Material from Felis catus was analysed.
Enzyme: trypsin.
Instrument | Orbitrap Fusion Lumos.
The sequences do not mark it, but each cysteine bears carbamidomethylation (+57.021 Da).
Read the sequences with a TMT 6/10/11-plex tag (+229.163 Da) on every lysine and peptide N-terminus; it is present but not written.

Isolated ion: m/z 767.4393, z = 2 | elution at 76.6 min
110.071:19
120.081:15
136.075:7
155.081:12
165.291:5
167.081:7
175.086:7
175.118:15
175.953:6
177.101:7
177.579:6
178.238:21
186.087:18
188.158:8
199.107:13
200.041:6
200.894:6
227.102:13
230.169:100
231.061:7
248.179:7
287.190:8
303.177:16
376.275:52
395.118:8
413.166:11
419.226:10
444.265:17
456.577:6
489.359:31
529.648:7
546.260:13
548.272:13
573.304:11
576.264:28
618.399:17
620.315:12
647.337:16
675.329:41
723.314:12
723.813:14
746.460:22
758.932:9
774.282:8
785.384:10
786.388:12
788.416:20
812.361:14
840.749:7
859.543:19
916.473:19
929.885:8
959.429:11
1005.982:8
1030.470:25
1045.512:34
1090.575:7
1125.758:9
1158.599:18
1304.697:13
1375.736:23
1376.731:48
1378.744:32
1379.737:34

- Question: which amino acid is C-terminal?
  Lysine (K)

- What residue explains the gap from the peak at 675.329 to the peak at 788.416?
  The gap is 113.087, which matches leucine or isoleucine (L/I), residue mass 113.084.

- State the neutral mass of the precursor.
  Mass (neutral) 1532.864 Da, computed as (m/z − 1.00728) × 2.

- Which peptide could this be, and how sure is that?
  1) GCEVIQEIK	firm, 99%

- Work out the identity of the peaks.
  y(1)	376.275
y(2)	489.359
y(3)	618.399
y(4)	746.460
y(5)	859.543
b(1)	287.190
b(3)	576.264
b(4)	675.329
b(5)	788.416
b(6)	916.473
b(7)	1045.512
b(8)	1158.599
a(2)	419.226
a(3)	548.272
a(4)	647.337
intact tag	230.169

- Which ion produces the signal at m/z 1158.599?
  m/z 1158.599 represents b(8), namely the first 8 residues (GCEVIQEI), charge 1+.

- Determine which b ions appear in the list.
  b1, b3, b4, b5, b6, b7 and b8.